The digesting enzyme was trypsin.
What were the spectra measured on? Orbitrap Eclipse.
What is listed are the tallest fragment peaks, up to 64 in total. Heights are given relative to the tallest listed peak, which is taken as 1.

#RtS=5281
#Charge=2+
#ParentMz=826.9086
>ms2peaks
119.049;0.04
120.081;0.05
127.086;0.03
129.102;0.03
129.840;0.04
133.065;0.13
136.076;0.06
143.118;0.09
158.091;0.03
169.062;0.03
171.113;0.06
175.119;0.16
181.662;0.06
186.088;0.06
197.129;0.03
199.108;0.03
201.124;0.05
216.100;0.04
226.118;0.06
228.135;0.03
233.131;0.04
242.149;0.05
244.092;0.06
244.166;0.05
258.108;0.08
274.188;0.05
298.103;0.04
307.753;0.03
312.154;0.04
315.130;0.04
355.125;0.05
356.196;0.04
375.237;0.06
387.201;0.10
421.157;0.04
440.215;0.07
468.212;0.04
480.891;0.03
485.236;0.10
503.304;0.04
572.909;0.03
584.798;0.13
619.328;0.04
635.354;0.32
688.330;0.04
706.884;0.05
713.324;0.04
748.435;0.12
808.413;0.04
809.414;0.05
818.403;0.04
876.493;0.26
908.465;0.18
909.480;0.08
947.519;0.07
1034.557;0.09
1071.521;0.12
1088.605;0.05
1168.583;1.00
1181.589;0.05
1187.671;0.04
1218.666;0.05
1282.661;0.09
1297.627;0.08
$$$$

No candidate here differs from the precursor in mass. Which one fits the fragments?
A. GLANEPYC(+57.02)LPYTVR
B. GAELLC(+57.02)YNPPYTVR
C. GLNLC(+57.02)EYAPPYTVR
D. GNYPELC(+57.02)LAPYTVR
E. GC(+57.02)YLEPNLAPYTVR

Final answer: A, GLANEPYC(+57.02)LPYTVR.

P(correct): 99%
Fragment matches: 1168.583 -> y(9); 635.354 -> y(5); 908.465 -> y(7); 175.119 -> y(1); 584.798 -> y(9)^2; 748.435 -> y(6); 1071.521 -> y(8); 485.236 -> b(5); 143.118 -> a(2); 1297.627 -> y(10); 244.092 -> internal NE; 186.088 -> internal AN; 136.076 -> immonium Y; 375.237 -> y(3); 171.113 -> b(2); 274.188 -> y(2); 201.124 -> internal TV; 242.149 -> b(3); 421.157 -> internal PYC(+57.02); 315.130 -> internal ANE; 818.403 -> p-NH3^2; 216.100 -> internal NE-CO; 468.212 -> b(5)-NH3; 356.196 -> b(4); 158.091 -> y(1)-NH3